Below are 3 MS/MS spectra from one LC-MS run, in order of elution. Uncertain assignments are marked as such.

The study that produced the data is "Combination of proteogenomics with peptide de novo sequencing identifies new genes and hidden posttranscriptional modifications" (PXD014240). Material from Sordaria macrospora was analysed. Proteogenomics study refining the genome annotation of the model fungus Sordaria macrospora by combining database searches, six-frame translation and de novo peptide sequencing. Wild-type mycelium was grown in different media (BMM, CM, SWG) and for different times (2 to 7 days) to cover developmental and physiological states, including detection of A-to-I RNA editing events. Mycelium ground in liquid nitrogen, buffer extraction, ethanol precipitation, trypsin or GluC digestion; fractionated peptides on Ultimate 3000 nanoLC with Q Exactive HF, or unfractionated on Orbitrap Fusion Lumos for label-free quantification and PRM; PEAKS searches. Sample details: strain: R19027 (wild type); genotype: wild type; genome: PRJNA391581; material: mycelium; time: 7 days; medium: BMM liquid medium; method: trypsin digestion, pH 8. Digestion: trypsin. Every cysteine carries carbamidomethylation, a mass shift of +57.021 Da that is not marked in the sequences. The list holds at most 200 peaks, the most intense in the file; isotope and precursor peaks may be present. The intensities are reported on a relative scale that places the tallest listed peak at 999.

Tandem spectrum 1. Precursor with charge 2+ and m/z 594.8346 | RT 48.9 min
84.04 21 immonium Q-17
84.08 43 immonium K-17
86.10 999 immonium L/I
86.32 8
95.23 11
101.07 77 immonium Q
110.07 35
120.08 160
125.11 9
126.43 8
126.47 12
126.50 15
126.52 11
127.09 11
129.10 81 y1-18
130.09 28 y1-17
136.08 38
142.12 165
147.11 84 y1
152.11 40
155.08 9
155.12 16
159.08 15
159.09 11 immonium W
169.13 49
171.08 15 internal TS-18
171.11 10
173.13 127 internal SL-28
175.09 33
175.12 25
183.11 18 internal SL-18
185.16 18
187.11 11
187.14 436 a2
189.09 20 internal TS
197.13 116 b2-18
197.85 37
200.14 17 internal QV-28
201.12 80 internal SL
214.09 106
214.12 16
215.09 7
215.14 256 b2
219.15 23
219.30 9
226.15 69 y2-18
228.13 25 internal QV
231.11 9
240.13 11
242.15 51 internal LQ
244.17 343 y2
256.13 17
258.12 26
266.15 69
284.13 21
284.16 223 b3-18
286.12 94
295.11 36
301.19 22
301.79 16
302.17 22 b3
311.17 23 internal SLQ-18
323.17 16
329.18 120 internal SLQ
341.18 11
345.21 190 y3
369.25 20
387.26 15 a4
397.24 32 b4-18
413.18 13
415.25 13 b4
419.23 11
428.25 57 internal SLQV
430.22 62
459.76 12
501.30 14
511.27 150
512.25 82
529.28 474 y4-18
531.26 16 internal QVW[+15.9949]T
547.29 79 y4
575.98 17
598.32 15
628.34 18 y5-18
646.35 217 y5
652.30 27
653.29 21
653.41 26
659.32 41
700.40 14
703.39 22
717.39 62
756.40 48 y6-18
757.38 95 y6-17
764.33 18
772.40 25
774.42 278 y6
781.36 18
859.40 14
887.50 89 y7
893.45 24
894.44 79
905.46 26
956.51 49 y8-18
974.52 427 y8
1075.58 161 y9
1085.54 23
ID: ITSLQVW[+15.9949]TPK (probable)
Modifications: oxidation on W7; Molecular formula: C55H89N13O16; Calculated monoisotopic mass: 1187.6550 Da; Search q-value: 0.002; Organism: Sordaria macrospora; Residues whose order the peaks leave open: none

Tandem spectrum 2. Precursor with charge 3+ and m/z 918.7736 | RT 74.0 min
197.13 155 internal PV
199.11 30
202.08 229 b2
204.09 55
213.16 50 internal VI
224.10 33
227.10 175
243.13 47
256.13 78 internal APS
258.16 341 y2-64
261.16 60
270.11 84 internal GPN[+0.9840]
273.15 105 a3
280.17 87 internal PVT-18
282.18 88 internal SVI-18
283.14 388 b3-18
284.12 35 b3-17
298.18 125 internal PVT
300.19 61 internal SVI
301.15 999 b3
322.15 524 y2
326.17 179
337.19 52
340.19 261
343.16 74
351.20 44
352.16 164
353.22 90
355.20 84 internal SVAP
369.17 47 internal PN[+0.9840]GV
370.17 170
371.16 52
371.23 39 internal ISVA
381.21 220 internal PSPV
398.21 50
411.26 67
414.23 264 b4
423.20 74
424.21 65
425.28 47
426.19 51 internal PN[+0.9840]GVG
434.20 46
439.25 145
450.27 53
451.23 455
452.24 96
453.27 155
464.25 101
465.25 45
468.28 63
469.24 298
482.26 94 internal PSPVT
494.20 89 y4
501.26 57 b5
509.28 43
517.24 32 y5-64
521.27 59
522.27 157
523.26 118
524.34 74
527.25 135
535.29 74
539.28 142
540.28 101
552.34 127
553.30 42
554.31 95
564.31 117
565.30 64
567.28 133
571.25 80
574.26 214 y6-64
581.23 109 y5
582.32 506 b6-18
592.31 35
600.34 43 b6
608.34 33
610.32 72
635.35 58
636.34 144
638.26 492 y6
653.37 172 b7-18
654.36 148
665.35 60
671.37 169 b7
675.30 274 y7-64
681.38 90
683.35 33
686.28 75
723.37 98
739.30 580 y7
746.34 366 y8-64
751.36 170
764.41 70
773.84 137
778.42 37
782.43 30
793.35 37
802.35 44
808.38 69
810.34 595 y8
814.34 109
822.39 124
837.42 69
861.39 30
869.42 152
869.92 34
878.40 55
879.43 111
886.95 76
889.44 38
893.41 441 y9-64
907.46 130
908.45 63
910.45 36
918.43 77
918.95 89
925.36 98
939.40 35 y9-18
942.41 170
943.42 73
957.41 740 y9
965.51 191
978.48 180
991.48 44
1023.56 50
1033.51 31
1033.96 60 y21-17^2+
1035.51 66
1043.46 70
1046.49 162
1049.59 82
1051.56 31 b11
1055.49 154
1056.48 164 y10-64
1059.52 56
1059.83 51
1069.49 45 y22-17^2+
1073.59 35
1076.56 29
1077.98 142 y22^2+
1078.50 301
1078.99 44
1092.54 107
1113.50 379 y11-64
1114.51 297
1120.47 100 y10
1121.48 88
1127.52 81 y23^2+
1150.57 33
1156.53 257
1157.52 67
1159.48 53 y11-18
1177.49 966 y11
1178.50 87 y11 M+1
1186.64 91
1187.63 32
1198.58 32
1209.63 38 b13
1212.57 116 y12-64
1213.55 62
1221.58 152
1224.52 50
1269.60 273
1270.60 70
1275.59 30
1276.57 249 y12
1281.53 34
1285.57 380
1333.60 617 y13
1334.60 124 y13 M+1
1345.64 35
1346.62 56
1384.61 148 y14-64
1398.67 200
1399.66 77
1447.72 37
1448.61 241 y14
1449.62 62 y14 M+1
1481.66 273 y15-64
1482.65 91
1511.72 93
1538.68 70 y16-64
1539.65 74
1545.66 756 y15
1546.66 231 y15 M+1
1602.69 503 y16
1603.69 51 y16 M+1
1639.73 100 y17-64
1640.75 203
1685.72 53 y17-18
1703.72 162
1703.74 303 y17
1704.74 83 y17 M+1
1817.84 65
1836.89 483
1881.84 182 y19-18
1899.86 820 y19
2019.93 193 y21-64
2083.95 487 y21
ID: NSVISVAPSPVTGPN[+0.9840]GVGYFATGSGDM[+15.9949]R (secure)
Modifications: deamidation on N15 and oxidation on M27; Molecular formula: C118H184N32O42S; Calculated monoisotopic mass: 2753.2967 Da; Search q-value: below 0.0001; Organism: Sordaria macrospora; Residues whose order the peaks leave open: N1-S2, P8-S9, P10-V11, G25-D26, M27-R28

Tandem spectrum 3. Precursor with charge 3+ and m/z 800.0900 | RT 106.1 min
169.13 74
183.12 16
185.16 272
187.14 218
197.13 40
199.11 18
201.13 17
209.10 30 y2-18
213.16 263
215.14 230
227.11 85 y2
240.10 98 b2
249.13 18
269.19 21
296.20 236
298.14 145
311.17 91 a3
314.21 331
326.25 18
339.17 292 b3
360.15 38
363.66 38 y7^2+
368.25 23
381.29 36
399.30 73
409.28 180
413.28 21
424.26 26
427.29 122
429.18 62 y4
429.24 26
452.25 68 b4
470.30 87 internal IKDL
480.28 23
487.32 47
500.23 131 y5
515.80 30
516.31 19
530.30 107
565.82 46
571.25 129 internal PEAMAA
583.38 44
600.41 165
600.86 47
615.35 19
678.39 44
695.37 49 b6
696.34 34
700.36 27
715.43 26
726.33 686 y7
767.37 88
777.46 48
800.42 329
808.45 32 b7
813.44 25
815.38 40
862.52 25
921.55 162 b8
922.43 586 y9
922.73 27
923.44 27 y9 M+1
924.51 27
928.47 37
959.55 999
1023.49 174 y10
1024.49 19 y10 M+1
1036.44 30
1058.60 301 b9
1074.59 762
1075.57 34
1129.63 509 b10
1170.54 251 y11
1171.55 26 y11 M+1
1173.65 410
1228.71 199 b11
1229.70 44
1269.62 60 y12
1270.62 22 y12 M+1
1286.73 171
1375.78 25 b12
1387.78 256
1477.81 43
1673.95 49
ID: [-18.0106]-EQVIKDLLHAVFTPVPEAMAAH (favoured)